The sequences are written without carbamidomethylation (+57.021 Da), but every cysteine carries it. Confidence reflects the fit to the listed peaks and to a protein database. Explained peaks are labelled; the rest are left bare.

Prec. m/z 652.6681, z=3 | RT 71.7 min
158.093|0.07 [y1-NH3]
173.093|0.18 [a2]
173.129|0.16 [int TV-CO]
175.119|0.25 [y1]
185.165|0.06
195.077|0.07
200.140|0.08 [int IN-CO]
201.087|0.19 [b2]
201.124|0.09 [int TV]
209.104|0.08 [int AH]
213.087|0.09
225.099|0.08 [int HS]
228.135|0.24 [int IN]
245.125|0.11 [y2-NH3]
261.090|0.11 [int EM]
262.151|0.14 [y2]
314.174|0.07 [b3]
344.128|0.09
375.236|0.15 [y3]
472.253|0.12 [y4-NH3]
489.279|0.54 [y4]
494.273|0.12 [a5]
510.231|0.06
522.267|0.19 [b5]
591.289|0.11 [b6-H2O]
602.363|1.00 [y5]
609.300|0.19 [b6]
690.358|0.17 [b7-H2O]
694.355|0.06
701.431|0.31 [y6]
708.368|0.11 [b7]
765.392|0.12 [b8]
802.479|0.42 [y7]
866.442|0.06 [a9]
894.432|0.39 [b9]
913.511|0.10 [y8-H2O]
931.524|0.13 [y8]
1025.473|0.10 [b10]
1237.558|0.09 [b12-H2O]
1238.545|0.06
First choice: AEIAHSVGEMETVINLSR (prob. 0.99)
Modifications: none
Bond coverage: 15 of 17
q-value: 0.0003
Protein: SPFH domain/Band 7 family protein (TDE_0704, Q73PU2)
Residues: 190-207
Organism: Treponema denticola
Neutral mass: 1954.982 Da

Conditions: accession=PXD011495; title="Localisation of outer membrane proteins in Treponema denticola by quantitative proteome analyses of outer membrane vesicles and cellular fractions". The sample was prepared from Treponema denticola ATCC 35405. The sample: strain: ATCC 35405. Cleavage enzyme: trypsin. Peptides were fragmented with HCD and the spectra were recorded on Q Exactive.